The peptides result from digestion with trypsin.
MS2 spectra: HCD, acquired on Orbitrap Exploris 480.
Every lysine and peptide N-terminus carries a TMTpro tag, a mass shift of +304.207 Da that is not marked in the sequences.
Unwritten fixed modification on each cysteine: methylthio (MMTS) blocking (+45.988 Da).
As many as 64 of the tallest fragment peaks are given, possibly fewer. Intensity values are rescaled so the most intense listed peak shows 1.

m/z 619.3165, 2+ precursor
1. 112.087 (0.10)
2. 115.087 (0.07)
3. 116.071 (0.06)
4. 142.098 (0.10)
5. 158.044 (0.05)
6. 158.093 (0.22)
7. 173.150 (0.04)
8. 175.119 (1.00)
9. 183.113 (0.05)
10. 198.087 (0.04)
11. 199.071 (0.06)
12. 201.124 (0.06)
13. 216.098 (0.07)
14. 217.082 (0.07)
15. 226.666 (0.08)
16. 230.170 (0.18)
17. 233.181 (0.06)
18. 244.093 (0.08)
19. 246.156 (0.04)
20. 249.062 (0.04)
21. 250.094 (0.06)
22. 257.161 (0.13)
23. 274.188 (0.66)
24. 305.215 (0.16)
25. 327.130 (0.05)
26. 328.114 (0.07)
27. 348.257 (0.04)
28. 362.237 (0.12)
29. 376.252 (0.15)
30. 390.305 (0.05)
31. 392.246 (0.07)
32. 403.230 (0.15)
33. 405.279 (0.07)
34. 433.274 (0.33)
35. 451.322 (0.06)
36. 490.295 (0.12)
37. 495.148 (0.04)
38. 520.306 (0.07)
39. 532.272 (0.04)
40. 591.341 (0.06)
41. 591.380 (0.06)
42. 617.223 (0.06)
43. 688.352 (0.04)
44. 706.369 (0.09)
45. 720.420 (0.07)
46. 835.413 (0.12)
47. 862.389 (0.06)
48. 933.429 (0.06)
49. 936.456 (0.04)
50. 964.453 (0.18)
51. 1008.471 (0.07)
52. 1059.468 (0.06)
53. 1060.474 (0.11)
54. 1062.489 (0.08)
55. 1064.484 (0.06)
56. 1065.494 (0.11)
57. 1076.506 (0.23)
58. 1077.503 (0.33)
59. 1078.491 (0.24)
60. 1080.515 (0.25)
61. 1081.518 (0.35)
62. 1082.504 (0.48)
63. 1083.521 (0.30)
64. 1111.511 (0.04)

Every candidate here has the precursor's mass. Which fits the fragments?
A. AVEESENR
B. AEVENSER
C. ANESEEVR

Option C. Series b and y, matched ions: 3 for A, 3 for B and 10 for C.

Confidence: 99%
Ions assigned: 112.09 (R-NH3 immonium); 158.09 (y1-NH3); 175.12 (y1); 257.16 (y2-NH3); 274.19 (y2); 305.22 (cleaved tag); 348.26 (a1); 376.25 (b1); 403.23 (y3); 490.30 (b2); 532.27 (y4); 591.34 (a3); 688.35 (b4-H2O); 706.37 (b4); 835.41 (b5); 862.39 (y7); 936.46 (a6); 964.45 (b6)